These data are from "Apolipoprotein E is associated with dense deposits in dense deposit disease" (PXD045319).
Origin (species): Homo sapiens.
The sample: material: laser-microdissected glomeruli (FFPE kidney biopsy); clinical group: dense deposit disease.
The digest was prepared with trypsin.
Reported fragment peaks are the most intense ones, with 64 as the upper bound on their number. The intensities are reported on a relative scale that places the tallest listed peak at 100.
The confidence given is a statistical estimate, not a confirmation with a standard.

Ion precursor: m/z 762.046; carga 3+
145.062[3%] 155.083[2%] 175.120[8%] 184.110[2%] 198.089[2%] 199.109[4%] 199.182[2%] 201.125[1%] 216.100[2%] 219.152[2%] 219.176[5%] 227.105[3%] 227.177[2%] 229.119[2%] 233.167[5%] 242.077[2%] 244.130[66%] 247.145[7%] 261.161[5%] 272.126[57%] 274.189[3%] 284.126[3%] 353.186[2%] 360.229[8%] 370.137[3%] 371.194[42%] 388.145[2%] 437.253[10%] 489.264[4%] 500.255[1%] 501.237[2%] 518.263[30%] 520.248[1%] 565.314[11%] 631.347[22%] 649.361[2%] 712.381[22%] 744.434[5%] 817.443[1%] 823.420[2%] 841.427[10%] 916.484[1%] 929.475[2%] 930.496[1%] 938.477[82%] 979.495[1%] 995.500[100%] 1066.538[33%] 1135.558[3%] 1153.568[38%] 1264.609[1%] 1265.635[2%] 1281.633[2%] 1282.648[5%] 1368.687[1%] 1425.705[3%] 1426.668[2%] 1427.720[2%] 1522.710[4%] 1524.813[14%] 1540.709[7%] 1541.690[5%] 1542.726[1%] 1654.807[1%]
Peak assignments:
145.06: a1
155.08: int(GP)
175.12: y1
198.09: int(SQ-H2O)
199.11: int(PE-CO)
199.18: int(LI-CO)
201.13: int(ID-CO)
216.10: int(SQ)
219.15: int(VF-CO)
227.11: int(PE)
227.18: int(LI)
229.12: int(ID)
233.17: int(FL-CO)
244.13: a2
247.15: int(VF)
261.16: int(FL)
272.13: b2
274.19: y2
284.13: int(GPE)
353.19: b3-H2O
360.23: int(VFL)
371.19: b3
437.25: y3
500.26: b4-H2O
518.26: b4
565.31: y4
631.35: b5
712.38: y5
744.43: b6
823.42: y6-H2O
841.43: y6
916.48: b8
938.48: y7
995.50: y8
1066.54: y9
1135.56: y10-H2O
1153.57: y10
1264.61: y11-NH3
1281.63: y11
1425.71: b14-H2O
1522.71: y14-H2O
1540.71: y14
Peptide: [Carbamidomethyl]-DVVFLIDGSQSAGPEFQYVR (70%)